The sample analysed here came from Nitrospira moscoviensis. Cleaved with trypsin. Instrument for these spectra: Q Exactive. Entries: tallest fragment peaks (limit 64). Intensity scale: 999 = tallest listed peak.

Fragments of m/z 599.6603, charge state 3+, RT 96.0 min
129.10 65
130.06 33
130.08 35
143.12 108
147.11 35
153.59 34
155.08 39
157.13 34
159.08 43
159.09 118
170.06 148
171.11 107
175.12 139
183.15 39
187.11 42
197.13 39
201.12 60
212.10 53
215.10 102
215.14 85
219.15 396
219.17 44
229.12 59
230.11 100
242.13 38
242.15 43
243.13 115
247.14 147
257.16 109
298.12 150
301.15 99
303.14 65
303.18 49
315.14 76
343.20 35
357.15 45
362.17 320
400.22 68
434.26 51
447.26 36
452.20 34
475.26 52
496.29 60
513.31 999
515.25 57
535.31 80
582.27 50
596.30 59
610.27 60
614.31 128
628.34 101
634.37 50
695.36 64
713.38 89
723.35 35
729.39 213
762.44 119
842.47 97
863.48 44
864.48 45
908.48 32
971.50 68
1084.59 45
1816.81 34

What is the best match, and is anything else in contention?
VDVTQAVLEITDPIQR [firm, 99%]

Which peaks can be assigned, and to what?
{"175.12": "y1", "187.11": "a2", "215.10": "b2", "257.16": "y4++", "301.15": "internal TQA", "303.18": "y2", "496.29": "y4-NH3", "513.31": "y4", "596.30": "b6-H2O", "614.31": "b6", "628.34": "y5", "695.36": "b7-H2O", "713.38": "b7", "729.39": "y6", "842.47": "y7", "971.50": "y8", "1084.59": "y9"}
Probably mixed in: VAAGTALEAFTGAVTSSLK (3+), giving y1 147.11, b2 171.11, b3 242.15, b5 400.22, y4 434.26, y5 535.31, y6 634.37, y9 863.48